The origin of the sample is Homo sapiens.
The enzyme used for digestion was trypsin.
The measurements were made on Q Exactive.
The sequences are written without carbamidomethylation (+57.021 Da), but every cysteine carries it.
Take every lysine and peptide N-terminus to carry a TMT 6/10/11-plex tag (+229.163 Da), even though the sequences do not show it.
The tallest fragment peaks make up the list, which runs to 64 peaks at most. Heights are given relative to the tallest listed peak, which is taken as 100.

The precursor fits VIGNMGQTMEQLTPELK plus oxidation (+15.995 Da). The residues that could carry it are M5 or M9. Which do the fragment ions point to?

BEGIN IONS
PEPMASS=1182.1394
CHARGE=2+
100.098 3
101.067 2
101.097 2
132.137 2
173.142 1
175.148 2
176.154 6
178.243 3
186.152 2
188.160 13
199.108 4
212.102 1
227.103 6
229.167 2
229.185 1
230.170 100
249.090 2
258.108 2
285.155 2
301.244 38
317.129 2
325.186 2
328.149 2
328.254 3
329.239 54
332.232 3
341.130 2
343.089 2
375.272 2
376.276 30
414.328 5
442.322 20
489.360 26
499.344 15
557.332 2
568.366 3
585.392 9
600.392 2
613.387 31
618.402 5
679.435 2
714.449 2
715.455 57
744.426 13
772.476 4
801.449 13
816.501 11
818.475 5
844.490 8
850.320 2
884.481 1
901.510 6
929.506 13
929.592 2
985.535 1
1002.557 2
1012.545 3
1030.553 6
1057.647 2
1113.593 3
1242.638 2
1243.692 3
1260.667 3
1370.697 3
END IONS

M9 fits b5 at 744.426, b6 at 801.449 and b7 at 929.506; the alternative, M5, fails to. The peptide is VIGNMGQTM[Oxidation]EQLTPELK; the site is M9.

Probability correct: 99%
Annotated peaks: y1 = 376.276, y2 = 489.360, y3 = 618.402, y4 = 715.455, y5 = 816.501, y6 = 929.592, y7 = 1057.647, b1 = 329.239, b2 = 442.322, b3 = 499.344, b4 = 613.387, b5 = 744.426, b6 = 801.449, b7 = 929.506, b8 = 1030.553, y3-H2O = 600.392, b8-H2O = 1012.545, b9-CH4SO = 1113.593, b10-CH4SO = 1242.638, b11-CH4SO = 1370.697, a1 = 301.244, a2 = 414.328, a4 = 585.392, a7 = 901.510, a8 = 1002.557, internal TP = 199.108, internal PE = 227.103, internal TM[Oxidation] = 249.090, internal EQ = 258.108, internal IGN = 285.155, internal MGQ = 317.129, internal TPE = 328.149, intact tag = 230.170